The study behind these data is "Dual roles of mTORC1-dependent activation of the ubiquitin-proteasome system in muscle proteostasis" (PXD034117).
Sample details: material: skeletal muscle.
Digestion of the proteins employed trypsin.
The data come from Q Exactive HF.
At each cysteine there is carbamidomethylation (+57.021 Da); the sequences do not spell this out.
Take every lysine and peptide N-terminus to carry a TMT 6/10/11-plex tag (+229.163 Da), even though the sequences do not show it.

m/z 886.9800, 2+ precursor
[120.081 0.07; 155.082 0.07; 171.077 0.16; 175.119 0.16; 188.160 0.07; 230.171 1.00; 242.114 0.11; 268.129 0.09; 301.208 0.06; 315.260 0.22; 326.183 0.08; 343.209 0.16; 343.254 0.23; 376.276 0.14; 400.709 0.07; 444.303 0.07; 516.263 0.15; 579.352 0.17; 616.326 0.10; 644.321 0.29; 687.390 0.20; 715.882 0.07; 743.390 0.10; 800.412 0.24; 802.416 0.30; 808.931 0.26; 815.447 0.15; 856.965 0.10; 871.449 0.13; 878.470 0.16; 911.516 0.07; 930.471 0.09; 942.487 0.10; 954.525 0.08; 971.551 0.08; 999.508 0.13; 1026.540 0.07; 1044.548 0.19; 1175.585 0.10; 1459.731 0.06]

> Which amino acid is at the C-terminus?
It is arginine (R).

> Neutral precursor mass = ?
M = (m/z − 1.00728) × 2 = 1771.945 Da.

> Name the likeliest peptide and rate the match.
LTQDDLEMVRPAR (firm)

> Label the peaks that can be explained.
175.119: y1
230.171: tag ion
315.260: a1
326.183: y3-NH3
343.209: y3
343.254: b1
444.303: b2
516.263: int EMVR
687.390: b4
715.882: b10++
802.416: b5
878.470: prec-NH3++
954.525: y8-NH3
971.551: y8
1026.540: b7-H2O
1044.548: b7
1175.585: b8

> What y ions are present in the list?
y1, y3 and y8.

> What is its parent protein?
Titin (Ttn, A2ASS6), residues 33844 to 33856.

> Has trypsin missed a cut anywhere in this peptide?
Missed sites: 0.